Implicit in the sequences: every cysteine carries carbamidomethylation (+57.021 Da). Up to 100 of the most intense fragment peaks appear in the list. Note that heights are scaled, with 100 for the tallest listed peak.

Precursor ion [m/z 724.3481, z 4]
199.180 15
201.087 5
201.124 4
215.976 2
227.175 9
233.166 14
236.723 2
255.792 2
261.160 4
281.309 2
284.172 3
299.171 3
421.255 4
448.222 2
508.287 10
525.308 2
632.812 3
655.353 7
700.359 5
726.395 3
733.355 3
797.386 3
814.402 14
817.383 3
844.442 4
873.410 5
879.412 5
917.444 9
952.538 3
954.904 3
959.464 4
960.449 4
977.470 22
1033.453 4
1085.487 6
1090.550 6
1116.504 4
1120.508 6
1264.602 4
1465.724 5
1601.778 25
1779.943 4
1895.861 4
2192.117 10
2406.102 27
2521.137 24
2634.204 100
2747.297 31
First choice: FLIDSRDTETDSRLEGMSDAFSVFR
Assignment confidence: probable, 90%
PTMs: none | Elemental formula: C124H192N34O44S | Calculated mass: 2893.3552 Da | Error: +2.8 ppm | Matched intensity: 59% | Bonds covered: 10 of 24
Ion assignments: 233.166 is a(2) | 261.160 is b(2) | 421.255 is y(3) | 508.287 is y(4) | 655.353 is y(5) | 726.395 is y(6) | 1116.504 is y(10) | 1120.508 is b(20)^2+ | 1601.778 is y(14) | 2406.102 is y(21) | 2521.137 is y(22) | 2634.204 is y(23) | 2747.297 is y(24)
Another precursor seems to contribute: LLAEAGFTADKPLTFDLLYNTSDLHK, charge 4, m/z 724.13; its peaks: 227.175 is b(2) | 284.172 is y(2) | 700.359 is y(6) | 814.402 is y(7) | 977.470 is y(8) | 1090.550 is y(9) | 1465.724 is y(12) | 2192.117 is y(19)

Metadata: The origin of the sample is Salmonella enterica subsp. enterica serovar Typhimurium str. 14028S. Conditions of this sample: strain: 14028s (NCTC 12023); genotype: wild type; material: whole cell lysate; treatment: growth temperature 20 °C; medium: LB medium. Protease: trypsin. MS/MS acquired on Q Exactive.